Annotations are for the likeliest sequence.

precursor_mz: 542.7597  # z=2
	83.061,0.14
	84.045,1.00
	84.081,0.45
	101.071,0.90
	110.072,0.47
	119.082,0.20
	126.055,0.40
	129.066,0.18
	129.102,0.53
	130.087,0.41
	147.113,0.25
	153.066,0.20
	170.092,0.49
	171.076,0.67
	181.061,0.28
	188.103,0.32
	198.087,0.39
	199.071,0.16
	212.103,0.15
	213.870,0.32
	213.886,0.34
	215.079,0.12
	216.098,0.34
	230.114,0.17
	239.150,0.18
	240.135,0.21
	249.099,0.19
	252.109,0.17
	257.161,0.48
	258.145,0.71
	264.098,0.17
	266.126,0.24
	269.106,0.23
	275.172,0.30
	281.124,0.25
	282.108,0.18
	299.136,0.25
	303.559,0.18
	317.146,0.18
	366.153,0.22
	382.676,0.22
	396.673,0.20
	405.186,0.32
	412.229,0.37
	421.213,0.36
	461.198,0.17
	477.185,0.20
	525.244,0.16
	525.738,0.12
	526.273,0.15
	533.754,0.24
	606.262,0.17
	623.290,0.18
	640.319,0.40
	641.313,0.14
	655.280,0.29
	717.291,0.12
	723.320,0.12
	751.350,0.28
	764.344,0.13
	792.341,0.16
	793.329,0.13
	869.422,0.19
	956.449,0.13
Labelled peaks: [(84.045, "immonium Q-NH3"), (101.071, "a1"), (258.145, "y2-NH3"), (129.102, "y1-H2O"), (257.161, "y2-H2O"), (110.072, "immonium H"), (84.081, "immonium K-NH3"), (130.087, "y1-NH3"), (640.319, "y5"), (198.087, "b2-H2O"), (412.229, "y3"), (216.098, "b2"), (188.103, "a2"), (275.172, "y2"), (655.280, "b6-H2O"), (751.350, "y6-NH3"), (299.136, "b3-H2O"), (147.113, "y1"), (533.754, "precursor-H2O^2"), (266.126, "internal HQ"), (366.153, "internal NNH"), (396.673, "b7-H2O^2"), (869.422, "y7"), (317.146, "b3"), (623.290, "y5-NH3"), (230.114, "internal TQ"), (252.109, "internal NH"), (461.198, "b8-NH3^2"), (792.341, "b7-H2O"), (199.071, "b2-NH3"), (212.103, "internal TQ-H2O"), (526.273, "y4"), (956.449, "y8"), (793.329, "b7-NH3")]
Proposed peptides:
- QSTQNNHQK 0.99
Modifications: none | Elemental formula: C42H69N17O17 | Error: -0.8 ppm | Matched intensity: 61% | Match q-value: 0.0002 | From protein: Translation initiation factor IF-2 (infB, P65133) | Residues: 60-68

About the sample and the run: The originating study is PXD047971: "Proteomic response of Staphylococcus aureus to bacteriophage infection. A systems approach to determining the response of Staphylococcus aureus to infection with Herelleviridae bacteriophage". In terms of species, the sample is from Staphylococcus aureus. The protein sample was treated with trypsin for digestion. These spectra were measured on Q Exactive HF.